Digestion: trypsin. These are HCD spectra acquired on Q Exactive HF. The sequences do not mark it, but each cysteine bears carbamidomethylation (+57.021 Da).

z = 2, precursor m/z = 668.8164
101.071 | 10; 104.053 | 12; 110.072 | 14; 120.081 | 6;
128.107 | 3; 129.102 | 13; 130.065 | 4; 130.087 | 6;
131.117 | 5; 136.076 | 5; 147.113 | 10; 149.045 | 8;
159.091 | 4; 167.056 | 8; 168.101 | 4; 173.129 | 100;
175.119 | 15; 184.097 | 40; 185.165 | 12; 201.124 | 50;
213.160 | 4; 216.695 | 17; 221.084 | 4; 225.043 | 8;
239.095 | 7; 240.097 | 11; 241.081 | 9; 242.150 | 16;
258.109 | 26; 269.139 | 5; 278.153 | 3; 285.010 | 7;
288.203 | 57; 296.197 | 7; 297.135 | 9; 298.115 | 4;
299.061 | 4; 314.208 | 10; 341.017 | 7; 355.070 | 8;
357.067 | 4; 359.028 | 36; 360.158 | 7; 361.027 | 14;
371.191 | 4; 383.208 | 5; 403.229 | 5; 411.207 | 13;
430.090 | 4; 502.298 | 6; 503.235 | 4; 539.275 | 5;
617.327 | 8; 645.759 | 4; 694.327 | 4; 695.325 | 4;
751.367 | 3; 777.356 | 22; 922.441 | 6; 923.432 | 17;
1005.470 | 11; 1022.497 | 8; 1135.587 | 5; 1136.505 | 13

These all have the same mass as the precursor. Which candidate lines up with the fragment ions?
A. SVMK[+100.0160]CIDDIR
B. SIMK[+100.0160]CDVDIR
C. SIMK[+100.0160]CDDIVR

Option B.

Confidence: 90%
Peak annotations: 175.12 y1, 288.20 y2, 403.23 y3, 502.30 y4, 617.33 y5, 777.36 y6, 1005.47 y7, 503.24 y7^2+, 1136.51 y8, 201.12 b2, 173.13 a2, 104.05 imm. M